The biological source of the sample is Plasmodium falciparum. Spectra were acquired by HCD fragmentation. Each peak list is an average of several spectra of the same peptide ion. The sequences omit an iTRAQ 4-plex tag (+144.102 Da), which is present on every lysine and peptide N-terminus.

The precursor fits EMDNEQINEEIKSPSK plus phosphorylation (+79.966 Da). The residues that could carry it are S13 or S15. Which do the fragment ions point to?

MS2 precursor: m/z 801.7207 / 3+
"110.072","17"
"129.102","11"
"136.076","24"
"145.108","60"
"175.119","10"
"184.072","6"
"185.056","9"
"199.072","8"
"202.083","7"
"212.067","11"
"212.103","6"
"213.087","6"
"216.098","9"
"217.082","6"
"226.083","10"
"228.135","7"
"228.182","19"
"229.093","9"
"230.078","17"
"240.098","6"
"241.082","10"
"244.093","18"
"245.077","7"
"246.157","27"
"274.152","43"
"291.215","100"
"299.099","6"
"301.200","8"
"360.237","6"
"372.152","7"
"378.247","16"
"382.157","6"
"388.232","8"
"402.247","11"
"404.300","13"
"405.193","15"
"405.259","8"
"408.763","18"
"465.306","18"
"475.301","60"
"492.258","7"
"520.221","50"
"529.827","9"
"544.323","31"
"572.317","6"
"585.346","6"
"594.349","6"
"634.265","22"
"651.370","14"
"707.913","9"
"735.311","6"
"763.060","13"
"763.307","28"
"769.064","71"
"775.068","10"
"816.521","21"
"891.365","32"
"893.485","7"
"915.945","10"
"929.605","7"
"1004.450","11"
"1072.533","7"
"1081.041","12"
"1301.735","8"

The observation of y2 at 378.247 and y3 at 475.301 is consistent with S13 and inconsistent with S15. It sits on S13: EMDNEQINEEIKS(+79.97)PSK.

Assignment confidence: very high, 99%
Assignments:
291.215: y1
378.247: y2
475.301: y3
274.152: b1
405.193: b2
520.221: b3
634.265: b4
763.307: b5
891.365: b6
1004.450: b7
360.237: y2-H2O
544.323: y4-H3PO4
816.521: y5-H3PO4
408.763: y5-H3PO4++
929.605: y6-H3PO4
465.306: y6-H3PO4++
529.827: y7-H3PO4++
594.349: y8-H3PO4++
1301.735: y9-H3PO4
651.370: y9-H3PO4++
707.913: y10-H3PO4++
893.485: y13-H3PO4++
915.945: b13-H3PO4++
246.157: a1
735.311: a5
769.064: p-H3PO4+++
202.083: int DN-CO
216.098: int NE-CO
226.083: int NE-H2O
228.135: int IN
230.078: int DN
244.093: int NE
372.152: int NEQ
145.108: tag ion